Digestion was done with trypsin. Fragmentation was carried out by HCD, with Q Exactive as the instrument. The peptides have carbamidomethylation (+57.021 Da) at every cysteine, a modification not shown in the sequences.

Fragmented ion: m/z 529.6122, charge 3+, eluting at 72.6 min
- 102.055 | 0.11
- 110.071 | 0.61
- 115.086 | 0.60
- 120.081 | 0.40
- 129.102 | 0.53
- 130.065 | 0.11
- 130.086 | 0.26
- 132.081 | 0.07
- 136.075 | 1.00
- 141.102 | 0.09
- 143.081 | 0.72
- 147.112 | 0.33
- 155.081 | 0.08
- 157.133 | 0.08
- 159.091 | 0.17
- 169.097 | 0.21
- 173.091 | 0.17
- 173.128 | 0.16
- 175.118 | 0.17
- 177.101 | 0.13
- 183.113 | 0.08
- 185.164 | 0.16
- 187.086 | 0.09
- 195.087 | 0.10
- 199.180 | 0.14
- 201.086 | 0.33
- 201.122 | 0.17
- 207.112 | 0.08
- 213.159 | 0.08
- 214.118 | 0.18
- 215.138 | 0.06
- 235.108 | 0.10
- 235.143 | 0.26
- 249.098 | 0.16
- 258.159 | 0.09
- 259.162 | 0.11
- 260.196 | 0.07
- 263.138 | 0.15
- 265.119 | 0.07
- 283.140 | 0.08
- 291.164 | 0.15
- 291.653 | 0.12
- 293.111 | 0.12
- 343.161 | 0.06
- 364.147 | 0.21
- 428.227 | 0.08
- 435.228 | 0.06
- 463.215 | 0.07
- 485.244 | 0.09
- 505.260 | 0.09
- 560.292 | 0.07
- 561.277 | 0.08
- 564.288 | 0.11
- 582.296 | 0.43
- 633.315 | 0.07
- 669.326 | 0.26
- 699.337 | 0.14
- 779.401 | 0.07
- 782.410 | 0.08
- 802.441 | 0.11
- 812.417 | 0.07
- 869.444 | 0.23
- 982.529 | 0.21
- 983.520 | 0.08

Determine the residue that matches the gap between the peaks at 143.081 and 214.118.
The residue mass of alanine (A) is 71.037, which matches the gap of 71.037.

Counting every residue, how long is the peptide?
It has 16 residues.

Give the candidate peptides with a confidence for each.
AAAEYVLSLSPGHGSK
Confidence: 0.99

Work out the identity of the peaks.
147.112 y1; 291.164 y3; 428.227 y4; 485.244 y5; 582.296 y6; 291.653 y6++; 669.326 y7; 782.410 y8; 869.444 y9; 435.228 y9++; 982.529 y10; 143.081 b2; 214.118 b3; 343.161 b4; 129.102 y1-H2O; 130.086 y1-NH3; 564.288 y6-H2O; 283.140 y6-NH3++; 115.086 a2; 155.081 internal-PG; 173.091 internal-AE-CO; 173.128 internal-LS-CO; 183.113 internal-LS-H2O; 185.164 internal-VL-CO; 195.087 internal-GH; 201.086 internal-AE; 201.122 internal-LS; 213.159 internal-VL; 235.143 internal-YV-CO; 263.138 internal-YV; 265.119 internal-EY-CO; 293.111 internal-EY; 364.147 internal-AEY; 463.215 internal-AEYV; 505.260 internal-EYVL; 102.055 immonium E; 110.071 immonium H; 136.075 immonium Y

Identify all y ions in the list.
y1, y3, y4, y5, y6, y7, y8, y9 and y10.

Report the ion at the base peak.
The ion at m/z 136.075 is immonium Y, corresponding to the immonium ion of tyrosine.

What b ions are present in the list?
b2, b3 and b4.

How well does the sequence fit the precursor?
The m/z calculates to 529.6106, so the error is +3.0 ppm.